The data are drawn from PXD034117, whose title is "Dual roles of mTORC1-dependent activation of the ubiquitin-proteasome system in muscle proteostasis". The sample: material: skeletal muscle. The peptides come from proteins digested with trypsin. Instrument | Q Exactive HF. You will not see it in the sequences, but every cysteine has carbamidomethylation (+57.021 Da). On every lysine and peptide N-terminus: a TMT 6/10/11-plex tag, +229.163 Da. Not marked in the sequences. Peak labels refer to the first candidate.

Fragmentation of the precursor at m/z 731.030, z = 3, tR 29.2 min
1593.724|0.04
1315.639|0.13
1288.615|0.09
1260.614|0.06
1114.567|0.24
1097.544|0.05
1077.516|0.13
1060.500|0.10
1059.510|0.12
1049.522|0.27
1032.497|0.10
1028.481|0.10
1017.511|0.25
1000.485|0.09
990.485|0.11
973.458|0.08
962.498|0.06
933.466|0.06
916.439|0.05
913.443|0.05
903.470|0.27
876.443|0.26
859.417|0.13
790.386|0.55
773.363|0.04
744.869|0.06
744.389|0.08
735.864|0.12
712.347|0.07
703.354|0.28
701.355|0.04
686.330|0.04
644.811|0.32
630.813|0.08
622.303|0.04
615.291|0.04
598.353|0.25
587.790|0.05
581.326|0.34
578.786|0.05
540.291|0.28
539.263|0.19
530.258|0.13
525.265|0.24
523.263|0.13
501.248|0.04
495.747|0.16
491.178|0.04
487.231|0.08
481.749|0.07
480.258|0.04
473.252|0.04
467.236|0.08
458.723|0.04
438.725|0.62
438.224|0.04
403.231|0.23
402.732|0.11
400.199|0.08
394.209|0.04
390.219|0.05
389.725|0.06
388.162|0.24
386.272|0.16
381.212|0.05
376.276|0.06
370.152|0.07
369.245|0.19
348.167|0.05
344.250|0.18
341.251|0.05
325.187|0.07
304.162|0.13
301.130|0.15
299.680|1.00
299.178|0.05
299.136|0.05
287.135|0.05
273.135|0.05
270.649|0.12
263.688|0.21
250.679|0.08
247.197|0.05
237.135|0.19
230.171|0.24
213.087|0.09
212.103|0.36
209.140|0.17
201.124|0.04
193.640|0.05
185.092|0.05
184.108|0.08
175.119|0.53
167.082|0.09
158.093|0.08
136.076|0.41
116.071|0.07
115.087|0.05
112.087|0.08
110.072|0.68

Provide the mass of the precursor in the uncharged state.
The m/z less the proton mass (1.00728), all multiplied by 3, is 2190.068 Da.

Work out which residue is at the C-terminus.
Arginine (R).

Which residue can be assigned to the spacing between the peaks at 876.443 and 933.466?
The residue mass of glycine (G) is 57.021, which matches the gap of 57.023.

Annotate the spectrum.
299.68  b(3)²⁺
110.07  immonium H
438.73  b(5)²⁺
790.39  y(6)
175.12  y(1)
136.08  immonium Y
212.10  internal-PN
581.33  b(3)-NH3
644.81  b(10)²⁺
703.35  y(5)
540.29  y(4)
903.47  y(7)
1049.52  a(8)
876.44  b(5)
1017.51  y(8)
598.35  b(3)
388.16  internal-SYH
1114.57  y(9)
230.17  intact tag
403.23  y(3)
237.14  internal-HV
539.26  b(8)²⁺
209.14  internal-HV-CO
495.75  b(7)²⁺
386.27  b(1)
301.13  internal-YH
304.16  y(2)
530.26  b(8)-H2O²⁺
1315.64  y(12)
859.42  b(5)-NH3
1077.52  b(8)
523.26  y(4)-NH3
270.65  y(4)²⁺
735.86  b(12)-H2O²⁺
1059.51  b(8)-H2O
990.49  b(7)
1060.50  b(8)-NH3
1288.62  b(10)
213.09  internal-PD
1000.49  y(8)-NH3
167.08  internal-SP-H2O
400.20  internal-YHV
744.39  b(4)-NH3
184.11  internal-PN-CO
487.23  b(7)-NH3²⁺
973.46  b(7)-NH3
112.09  immonium R-NH3
158.09  y(1)-NH3
467.24  b(6)²⁺
370.15  internal-SYH-H2O
325.19  internal-PNL
712.35  internal-PNLSYH
744.87  b(12)²⁺
1260.61  a(10)
933.47  b(6)
1097.54  y(9)-NH3
185.09  internal-SP
587.79  b(9)²⁺
916.44  b(6)-NH3
193.64  b(1)²⁺
381.21  b(4)²⁺
273.14  internal-YH-CO
578.79  b(9)-H2O²⁺
299.14  internal-SPN
287.14  y(2)-NH3
501.25  internal-LSYH
701.36  b(11)²⁺
458.72  b(6)-NH3²⁺
491.18  internal-PDYD
686.33  y(5)-NH3
201.12  internal-LS
1593.72  y(14)
773.36  y(6)-NH3

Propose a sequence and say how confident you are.
RPDYDGGSPNLSYHVER
Probability: 0.99

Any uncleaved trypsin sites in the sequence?
The peptide contains none.

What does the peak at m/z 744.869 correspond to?
m/z 744.869 is labelled b(12)²⁺, which refers to the first 12 residues (RPDYDGGSPNLS), charge 2+.

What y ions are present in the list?
y1, y2, y3, y4, y5, y6, y7, y8, y9, y12 and y14.

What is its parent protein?
Titin (Ttn, A2ASS6), residues 19912 to 19928.